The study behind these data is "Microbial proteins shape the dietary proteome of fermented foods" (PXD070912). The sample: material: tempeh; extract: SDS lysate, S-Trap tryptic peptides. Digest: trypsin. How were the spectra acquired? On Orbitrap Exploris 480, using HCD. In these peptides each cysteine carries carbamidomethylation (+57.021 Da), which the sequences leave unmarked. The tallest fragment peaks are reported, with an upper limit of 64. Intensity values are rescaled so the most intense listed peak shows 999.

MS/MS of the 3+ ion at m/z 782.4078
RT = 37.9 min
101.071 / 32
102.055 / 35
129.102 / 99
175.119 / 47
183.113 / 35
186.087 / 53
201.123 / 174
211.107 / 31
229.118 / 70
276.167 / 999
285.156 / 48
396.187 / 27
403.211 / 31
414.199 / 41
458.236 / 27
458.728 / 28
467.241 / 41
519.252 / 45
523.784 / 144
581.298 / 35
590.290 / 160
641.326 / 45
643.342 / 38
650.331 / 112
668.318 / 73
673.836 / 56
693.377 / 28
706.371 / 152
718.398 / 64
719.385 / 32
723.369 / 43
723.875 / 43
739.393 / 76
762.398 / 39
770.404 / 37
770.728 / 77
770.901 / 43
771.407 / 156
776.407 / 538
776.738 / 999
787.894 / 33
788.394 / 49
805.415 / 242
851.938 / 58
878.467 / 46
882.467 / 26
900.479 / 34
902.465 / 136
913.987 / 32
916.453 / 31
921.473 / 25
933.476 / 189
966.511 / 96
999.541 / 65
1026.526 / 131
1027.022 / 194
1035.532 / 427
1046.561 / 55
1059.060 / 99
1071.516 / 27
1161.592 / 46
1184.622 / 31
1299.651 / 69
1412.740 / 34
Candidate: EVGQKTKEVGQDIQSKAQDTR (firm)
Modifications: none; Molecular formula: C96H165N31O37; Precursor error: +1.4 ppm; Share of listed intensity explained: 90%; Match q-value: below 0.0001; Neutral mass: 2344.202 Da
Annotation:
101.071,imm. Q
102.055,a(1)
175.119,y(1)
186.087,int(GQ)
201.123,a(2)
211.107,b(2)-H2O
229.118,b(2)
276.167,y(2)
285.156,int(VGQ)
396.187,b(4)-H2O
403.211,y(7) 2+
414.199,b(4)
458.236,y(8)-H2O 2+
458.728,y(8)-NH3 2+
467.241,y(8) 2+
519.252,y(4)
523.784,y(9) 2+
581.298,y(10) 2+
590.290,y(5)
641.326,b(12)-H2O 2+
643.342,b(6)
650.331,b(12) 2+
673.836,y(12) 2+
706.371,y(19) 3+
723.369,y(13) 2+
723.875,y(13) 2+ M+1
739.393,y(20) 3+
770.901,b(14) 2+
776.407,prec-H2O 3+
776.738,prec-NH3 3+
787.894,y(14) 2+
788.394,y(7)-NH3
805.415,y(7)
851.938,y(15) 2+
878.467,b(16) 2+
882.467,b(8)-H2O
900.479,b(8)
902.465,y(16) 2+
913.987,b(17) 2+
916.453,y(8)-NH3
933.476,y(8)
966.511,y(17) 2+
999.541,b(9)
1026.526,b(19)-H2O 2+
1027.022,b(19)-NH3 2+
1035.532,b(19) 2+
1046.561,y(9)
1059.060,y(19) 2+
1161.592,y(10)
1184.622,b(11)
1299.651,b(12)
1412.740,b(13)